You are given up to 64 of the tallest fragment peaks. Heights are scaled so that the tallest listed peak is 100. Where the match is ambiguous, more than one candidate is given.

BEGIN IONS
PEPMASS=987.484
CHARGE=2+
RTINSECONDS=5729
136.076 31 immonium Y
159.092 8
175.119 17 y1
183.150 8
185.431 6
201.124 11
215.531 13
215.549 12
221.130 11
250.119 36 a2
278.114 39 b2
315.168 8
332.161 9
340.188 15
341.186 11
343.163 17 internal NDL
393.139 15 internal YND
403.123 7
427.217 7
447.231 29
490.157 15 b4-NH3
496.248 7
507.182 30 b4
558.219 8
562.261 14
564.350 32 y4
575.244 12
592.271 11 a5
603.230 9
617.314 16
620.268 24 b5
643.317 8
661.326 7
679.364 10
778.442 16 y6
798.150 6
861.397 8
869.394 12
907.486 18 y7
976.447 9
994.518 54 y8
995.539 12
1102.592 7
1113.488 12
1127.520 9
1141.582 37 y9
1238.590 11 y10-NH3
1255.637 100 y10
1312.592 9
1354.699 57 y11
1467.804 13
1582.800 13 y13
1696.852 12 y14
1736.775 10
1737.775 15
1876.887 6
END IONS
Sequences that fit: {"NYNDLVNFSEVDYLLR": "firm"}
Modifications: none
Backbone bonds with an ion: 11 of 15
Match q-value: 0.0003
Protein's organism: Plasmodium falciparum

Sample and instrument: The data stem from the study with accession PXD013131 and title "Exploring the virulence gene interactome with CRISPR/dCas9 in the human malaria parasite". The sample was taken from Plasmodium falciparum 3D7. The sample: strain: 3D7. The digestion used trypsin. Which instrument and fragmentation? Q Exactive HF-X and HCD.